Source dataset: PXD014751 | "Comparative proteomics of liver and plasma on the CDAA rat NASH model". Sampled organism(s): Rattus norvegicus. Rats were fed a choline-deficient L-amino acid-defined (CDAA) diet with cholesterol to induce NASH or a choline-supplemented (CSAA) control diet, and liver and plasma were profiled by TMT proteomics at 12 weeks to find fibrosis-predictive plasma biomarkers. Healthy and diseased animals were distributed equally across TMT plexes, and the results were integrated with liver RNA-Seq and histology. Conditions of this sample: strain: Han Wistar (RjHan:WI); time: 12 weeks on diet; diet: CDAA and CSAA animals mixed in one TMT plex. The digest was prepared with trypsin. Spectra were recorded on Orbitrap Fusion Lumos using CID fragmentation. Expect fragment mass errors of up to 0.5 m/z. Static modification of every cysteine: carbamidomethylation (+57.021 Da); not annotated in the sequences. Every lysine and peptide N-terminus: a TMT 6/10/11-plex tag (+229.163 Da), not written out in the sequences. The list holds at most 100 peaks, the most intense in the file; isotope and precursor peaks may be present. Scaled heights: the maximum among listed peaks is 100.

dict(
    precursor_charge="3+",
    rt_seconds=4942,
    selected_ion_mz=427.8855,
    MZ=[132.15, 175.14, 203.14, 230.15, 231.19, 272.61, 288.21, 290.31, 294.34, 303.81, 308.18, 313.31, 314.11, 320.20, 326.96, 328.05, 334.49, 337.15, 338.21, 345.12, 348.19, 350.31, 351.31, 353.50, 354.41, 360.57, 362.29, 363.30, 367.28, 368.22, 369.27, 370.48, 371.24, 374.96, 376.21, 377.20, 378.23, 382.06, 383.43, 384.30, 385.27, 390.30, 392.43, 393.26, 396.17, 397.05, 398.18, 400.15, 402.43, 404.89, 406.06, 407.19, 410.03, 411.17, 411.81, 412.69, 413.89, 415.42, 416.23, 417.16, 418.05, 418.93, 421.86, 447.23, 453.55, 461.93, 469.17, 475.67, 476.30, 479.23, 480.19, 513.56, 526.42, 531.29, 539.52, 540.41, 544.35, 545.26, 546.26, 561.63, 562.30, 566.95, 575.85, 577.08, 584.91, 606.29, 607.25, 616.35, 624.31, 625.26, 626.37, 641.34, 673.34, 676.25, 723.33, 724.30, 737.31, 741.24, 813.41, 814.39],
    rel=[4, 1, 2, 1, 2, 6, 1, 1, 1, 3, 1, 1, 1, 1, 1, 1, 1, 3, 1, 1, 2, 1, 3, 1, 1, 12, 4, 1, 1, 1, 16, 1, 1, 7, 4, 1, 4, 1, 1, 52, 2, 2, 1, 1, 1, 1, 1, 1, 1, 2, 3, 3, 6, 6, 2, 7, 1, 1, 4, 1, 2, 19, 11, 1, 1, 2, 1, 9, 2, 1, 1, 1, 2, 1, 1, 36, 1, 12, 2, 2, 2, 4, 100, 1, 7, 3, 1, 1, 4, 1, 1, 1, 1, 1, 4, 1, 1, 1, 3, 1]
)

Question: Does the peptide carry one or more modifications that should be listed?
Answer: No modifications to list.

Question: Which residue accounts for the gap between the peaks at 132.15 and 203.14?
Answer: Gap 70.99: alanine (A), residue mass 71.04.

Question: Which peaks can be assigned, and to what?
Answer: 132.15 is y(1), 203.14 is y(2), 606.29 is y(5), 303.81 is y(5)++, 369.27 is y(6)++, 416.23 is b(2), 545.26 is b(3), 813.41 is b(5), 407.19 is b(5)++, 475.67 is b(6)++, 540.41 is b(7)++, 575.85 is b(8)++, 384.30 is b(8)+++, 360.57 is b(7)+++ or y(6)-H2O++, 421.86 is parent-H2O+++, 417.16 is b(2) isotope, 546.26 is b(3) isotope, 607.25 is y(5) isotope, 814.39 is b(5) isotope

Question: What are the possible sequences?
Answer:
1. SVEMHHEAL (secure)